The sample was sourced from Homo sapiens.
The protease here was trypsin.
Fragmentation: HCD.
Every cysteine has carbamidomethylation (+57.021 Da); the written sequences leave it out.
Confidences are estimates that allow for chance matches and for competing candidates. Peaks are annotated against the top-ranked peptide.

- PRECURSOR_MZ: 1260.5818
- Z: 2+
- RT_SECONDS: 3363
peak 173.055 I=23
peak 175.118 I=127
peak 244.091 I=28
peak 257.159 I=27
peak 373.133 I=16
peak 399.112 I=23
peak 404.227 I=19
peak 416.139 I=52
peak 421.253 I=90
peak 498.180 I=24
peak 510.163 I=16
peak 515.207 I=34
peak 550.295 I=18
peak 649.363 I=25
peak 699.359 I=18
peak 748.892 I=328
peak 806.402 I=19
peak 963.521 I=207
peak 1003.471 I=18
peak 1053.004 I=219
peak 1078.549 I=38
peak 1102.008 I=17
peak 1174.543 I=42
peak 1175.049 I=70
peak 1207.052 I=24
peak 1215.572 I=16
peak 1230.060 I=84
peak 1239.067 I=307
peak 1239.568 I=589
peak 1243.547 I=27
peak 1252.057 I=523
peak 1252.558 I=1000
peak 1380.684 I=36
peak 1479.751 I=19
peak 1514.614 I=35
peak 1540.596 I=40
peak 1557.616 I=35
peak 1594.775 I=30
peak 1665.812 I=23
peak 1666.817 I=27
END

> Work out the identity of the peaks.
y1+ +R 175.118, y3+ +FV 421.253, y4+ +E 550.295, y5+ +V 649.363, y9+ 963.521, y10+ +D 1078.549, y12++ +YR 699.359, y13++ +V 748.892, y14++ +D 806.402, y17++ +CYA 1003.471, y18++ +V 1053.004, y21++ +AGD 1174.543, b1+ +[Carbamyl]-E 173.055, b2+ +A 244.091, b4+ +GD 416.139, b5+ +V 515.207, b13+ 1557.616, y2-NH3+ 257.159, y3-NH3+ 404.227, y12-NH3+ 1380.684, y13-NH3+ 1479.751, y14-NH3+ 1594.775, y15-NH3+ 1665.812, y19-NH3++ 1102.008, b13-NH3+ 1540.596, precursor-NH3++ 1252.057, int. CYAD 510.163, y21++ 13C 1175.049, precursor-NH3++ 13C 1252.558, y15-NH3+ 13C 1666.817

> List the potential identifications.
[Carbamyl]-EAGDVCYADVYRDGTGVVEFVR, near certain

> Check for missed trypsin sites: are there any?
The count is 1, after R12.

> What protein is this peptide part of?
Serine/arginine-rich splicing factor 1 (SRSF1, Q07955), residues 143 to 164.

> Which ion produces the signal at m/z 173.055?
Peak at m/z 173.055, assigned b1+: the first residue (E), charge 1+.

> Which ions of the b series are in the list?
b1, b2, b4, b5 and b13.